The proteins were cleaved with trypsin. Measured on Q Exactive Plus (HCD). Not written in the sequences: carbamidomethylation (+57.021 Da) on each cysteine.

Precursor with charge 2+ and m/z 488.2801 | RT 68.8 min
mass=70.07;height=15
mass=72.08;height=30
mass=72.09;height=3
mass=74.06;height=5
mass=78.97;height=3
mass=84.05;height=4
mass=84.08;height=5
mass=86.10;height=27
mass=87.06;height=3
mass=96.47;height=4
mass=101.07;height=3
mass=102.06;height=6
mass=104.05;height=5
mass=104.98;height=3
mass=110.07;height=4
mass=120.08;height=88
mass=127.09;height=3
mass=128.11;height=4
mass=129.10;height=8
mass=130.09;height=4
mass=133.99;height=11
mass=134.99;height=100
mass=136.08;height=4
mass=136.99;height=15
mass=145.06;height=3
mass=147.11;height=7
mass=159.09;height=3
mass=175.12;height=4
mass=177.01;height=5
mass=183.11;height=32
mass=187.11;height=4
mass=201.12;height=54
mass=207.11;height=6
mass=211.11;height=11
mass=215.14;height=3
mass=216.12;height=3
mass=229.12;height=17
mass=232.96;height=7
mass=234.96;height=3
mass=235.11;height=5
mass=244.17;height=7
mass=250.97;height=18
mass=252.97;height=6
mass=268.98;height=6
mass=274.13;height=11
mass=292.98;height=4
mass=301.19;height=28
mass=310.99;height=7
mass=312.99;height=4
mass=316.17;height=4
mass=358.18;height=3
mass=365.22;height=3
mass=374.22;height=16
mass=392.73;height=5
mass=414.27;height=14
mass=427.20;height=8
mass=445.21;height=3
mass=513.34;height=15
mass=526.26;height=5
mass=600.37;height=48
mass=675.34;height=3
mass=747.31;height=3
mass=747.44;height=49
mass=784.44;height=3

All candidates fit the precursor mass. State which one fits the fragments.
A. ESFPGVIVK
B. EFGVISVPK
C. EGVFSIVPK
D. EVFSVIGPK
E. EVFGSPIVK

Which one? D, EVFSVIGPK. Matched ions (b and y): 1 for A, 2 for B, 2 for C, 9 for D and 5 for E.

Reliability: firm, 99%
Annotation: 70.07 [immonium P], 72.08 [immonium V], 84.05 [immonium E-H2O], 84.08 [immonium K-NH3], 86.10 [immonium L/I], 102.06 [a1], 120.08 [immonium F], 129.10 [y1-H2O], 130.09 [y1-NH3], 147.11 [y1], 187.11 [internal-SV], 201.12 [a2], 207.11 [internal-FS-CO], 211.11 [b2-H2O], 229.12 [b2], 235.11 [internal-FS], 244.17 [y2], 301.19 [y3], 358.18 [b3-H2O], 365.22 [y7-H2O^2+], 374.22 [y7^2+], 414.27 [y4], 445.21 [b4-H2O], 513.34 [y5], 600.37 [y6], 747.44 [y7]